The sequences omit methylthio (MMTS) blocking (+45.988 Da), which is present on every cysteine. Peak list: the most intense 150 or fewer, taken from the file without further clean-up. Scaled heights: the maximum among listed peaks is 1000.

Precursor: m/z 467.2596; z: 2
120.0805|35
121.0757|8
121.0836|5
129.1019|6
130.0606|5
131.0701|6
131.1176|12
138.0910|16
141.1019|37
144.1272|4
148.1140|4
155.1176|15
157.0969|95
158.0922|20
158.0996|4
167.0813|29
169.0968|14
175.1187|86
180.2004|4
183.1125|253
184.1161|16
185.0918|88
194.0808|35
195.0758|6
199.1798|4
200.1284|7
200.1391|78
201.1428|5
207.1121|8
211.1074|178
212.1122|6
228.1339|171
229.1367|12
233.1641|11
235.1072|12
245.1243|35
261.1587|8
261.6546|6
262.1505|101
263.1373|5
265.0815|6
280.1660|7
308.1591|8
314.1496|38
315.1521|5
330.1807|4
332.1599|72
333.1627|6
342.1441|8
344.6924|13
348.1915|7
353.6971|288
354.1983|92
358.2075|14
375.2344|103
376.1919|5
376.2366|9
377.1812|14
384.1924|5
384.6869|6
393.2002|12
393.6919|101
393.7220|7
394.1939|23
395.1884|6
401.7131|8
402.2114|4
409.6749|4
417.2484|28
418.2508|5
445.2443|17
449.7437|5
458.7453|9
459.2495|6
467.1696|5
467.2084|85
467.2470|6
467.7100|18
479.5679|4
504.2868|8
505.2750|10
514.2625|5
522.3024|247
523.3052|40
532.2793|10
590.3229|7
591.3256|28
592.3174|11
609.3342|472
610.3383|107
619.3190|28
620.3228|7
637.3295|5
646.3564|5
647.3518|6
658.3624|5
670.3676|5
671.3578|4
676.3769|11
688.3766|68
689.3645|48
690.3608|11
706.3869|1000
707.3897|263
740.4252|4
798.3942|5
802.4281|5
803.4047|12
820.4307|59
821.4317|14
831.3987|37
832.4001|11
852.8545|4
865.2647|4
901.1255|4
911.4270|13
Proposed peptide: LNPSFISR
Probability correct: 0.99
Elemental formula: C42H68N12O12
Bond coverage: 7 of 7
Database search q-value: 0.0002
Ion assignments: [(706.3869, "y6"), (609.3342, "y5"), (353.6971, "y6 2+"), (707.3897, "y6 iso1"), (522.3024, "y4"), (211.1074, "b2-NH3"), (228.1339, "b2"), (610.3383, "y5 iso1"), (375.2344, "y3"), (262.1505, "y2"), (157.0969, "internal PS-CO"), (354.1983, "y6 2+ iso1"), (185.0918, "internal PS"), (175.1187, "y1"), (200.1391, "a2"), (332.1599, "internal PSF"), (688.3766, "y6-H2O"), (820.4307, "y7"), (689.3645, "y6-NH3"), (523.3052, "y4 iso1"), (314.1496, "internal PSF-H2O"), (245.1243, "y2-NH3"), (120.0805, "imm F"), (167.0813, "internal PS-H2O"), (591.3256, "y5-H2O"), (158.0922, "y1-NH3"), (445.2443, "internal PSFI"), (821.4317, "y7 iso1"), (358.2075, "y3-NH3"), (344.6924, "y6-H2O 2+"), (803.4047, "y7-NH3"), (229.1367, "b2 iso1"), (235.1072, "internal SF"), (233.1641, "internal FI-CO"), (532.2793, "internal PSFIS"), (505.2750, "y4-NH3"), (458.7453, "parent-NH3 2+"), (376.2366, "y3 iso1"), (207.1121, "internal SF-CO"), (308.1591, "b3-NH3"), (401.7131, "y7-H2O 2+"), (261.1587, "internal FI"), (504.2868, "y4-H2O"), (348.1915, "internal SFI"), (212.1122, "b2-NH3 iso1"), (261.6546, "y4 2+"), (333.1627, "internal PSF iso1"), (395.1884, "b4-NH3"), (459.2495, "parent-NH3 2+ iso1"), (121.0836, "imm F iso1"), (315.1521, "internal PSF-H2O iso1"), (201.1428, "a2 iso1"), (330.1807, "internal SFI-H2O"), (158.0996, "internal PS-CO iso1"), (402.2114, "y7-H2O 2+ iso1")]

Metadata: Taxonomy: Marchantia polymorpha. Cleaved with trypsin. Recorded with HCD fragmentation (instrument: Orbitrap Exploris 480).